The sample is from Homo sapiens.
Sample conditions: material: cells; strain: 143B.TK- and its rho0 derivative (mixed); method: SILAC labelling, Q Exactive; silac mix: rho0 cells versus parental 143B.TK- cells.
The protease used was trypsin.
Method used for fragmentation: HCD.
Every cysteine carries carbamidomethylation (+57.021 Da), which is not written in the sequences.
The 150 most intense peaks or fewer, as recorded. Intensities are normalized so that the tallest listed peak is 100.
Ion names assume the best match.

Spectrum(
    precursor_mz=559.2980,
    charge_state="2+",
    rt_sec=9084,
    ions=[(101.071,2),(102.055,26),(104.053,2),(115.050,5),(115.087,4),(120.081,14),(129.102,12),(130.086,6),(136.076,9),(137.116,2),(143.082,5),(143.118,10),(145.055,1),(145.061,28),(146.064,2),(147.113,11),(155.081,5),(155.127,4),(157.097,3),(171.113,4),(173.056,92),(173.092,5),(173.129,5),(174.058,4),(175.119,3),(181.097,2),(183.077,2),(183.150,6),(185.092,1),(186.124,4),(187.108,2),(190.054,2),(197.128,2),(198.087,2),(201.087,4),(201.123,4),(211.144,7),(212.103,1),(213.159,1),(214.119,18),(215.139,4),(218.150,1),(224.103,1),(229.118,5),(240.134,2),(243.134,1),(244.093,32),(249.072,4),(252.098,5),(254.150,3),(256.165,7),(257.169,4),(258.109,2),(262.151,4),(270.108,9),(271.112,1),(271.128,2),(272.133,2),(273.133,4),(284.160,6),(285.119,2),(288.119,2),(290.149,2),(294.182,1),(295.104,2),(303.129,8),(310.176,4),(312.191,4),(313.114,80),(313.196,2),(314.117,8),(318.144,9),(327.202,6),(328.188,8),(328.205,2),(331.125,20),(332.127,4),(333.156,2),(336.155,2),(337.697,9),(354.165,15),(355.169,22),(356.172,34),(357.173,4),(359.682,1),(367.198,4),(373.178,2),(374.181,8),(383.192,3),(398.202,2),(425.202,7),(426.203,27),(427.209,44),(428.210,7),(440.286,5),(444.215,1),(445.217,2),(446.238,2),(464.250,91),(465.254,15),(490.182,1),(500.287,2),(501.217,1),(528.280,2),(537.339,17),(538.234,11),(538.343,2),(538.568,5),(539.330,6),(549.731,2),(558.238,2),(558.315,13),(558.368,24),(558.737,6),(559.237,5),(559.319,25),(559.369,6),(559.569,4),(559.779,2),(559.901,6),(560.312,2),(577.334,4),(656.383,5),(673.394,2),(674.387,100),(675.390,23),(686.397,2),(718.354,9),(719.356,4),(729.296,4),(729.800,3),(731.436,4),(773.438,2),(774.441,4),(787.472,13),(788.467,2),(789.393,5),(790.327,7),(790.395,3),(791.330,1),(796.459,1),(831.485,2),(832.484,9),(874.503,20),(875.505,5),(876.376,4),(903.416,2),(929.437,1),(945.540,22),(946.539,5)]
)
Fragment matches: 147.113: y1 +K | 310.176: y2 +Y | 367.198: y3 +G | 464.250: y4 +P | 577.334: y5 +L | 674.387: y6 +P | 337.697: y6(2+) | 787.472: y7 +L | 874.503: y8 +S | 945.540: y9 +A | 173.056: b1 +[Carbamyl]-E | 244.093: b2 +A | 331.125: b3 +S | 129.102: y1-H2O | 130.086: y1-NH3 | 446.238: y4-H2O | 313.114: b3-H2O | 426.203: b4-H2O | 145.061: a1 | 303.129: a3 | 155.081: int. PG | 173.129: int. SL-CO | 183.150: int. LP-CO | 201.123: int. SL | 211.144: int. LP | 318.144: int. PGY | 528.280: int. PLPGY | 102.055: imm E | 136.076: imm Y | 146.064: a1 13C | 174.058: b1 13C | 314.117: b3-H2O 13C | 332.127: b3 13C | 465.254: y4 13C | 675.390: y6 13C | 875.505: y8 13C | 946.539: y9 13C
Possible peptides:
1) [Carbamyl]-EASLPLPGYK (confident, 99%)
Elemental formula: C51H80N12O16
Calculated mass: 1116.5815 Da
Precursor mass error: -0.1 ppm
Share of listed intensity explained: 55%
Cleavages seen: 9 of 9
From protein: Plastin-1 (PLS1, Q14651)
Protein positions: 42-51
Protein's organism: Homo sapiens
Measured neutral mass: 1116.581 Da